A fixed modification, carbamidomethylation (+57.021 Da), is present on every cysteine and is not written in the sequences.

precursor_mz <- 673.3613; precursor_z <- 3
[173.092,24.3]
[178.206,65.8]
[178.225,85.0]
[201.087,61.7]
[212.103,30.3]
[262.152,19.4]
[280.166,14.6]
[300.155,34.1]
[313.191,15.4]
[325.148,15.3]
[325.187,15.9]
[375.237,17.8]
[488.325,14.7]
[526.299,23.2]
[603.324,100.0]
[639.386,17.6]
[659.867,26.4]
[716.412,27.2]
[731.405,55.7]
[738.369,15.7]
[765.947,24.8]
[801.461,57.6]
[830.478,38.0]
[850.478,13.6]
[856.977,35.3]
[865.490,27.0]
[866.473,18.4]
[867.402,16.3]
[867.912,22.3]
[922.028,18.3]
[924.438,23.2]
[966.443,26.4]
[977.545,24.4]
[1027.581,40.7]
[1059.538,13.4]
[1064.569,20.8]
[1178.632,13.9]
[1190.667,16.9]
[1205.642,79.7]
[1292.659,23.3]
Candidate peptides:
#1 AEVIAK[GG]NNSFVNEIISR	0.99
Formula: C87H144N26O29
Cleavages seen: 11 of 16
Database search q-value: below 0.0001
From protein: DNA mismatch repair protein Msh2 (MSH2, P43246)
Residues: 913-929
Residues the ladder does not order: A1-E2, I4-K6, N12-E13, S16-R17
Peak assignments: 262.152 = y2, 375.237 = y3, 488.325 = y4, 731.405 = y6, 830.478 = y7, 977.545 = y8, 1064.569 = y9, 1178.632 = y10, 1292.659 = y11, 201.087 = b2, 300.155 = b3, 173.092 = a2

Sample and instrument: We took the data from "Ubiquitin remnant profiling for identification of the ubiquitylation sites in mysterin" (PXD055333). Sample from Homo sapiens. Sample conditions: strain: HEK293T; material: cells; genotype: mysterin RING finger mutant (H4014N) overexpression; extract: K-ε-GG ubiquitin remnant peptide enrichment. Protease: trypsin. Mass spectrometer: Orbitrap Fusion Lumos. Fragmentation method: HCD.